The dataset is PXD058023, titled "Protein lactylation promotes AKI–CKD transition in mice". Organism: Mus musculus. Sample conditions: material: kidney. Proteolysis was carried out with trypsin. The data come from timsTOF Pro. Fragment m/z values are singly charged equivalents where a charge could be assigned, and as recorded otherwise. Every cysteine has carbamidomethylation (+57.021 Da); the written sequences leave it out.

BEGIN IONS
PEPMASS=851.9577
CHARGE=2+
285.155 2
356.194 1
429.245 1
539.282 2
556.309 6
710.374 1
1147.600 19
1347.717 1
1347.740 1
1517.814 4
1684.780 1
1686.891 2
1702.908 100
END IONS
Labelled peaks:
1147.600  y10
1347.717  y11
1517.814  y13
285.155  b3
356.194  b4
556.309  b5
710.374  b7
539.282  b5-NH3
1702.908  precursor
Sequences that fit:
1) ANVAK[Lactyl]PGLVDDFEKK	toss-up, 40%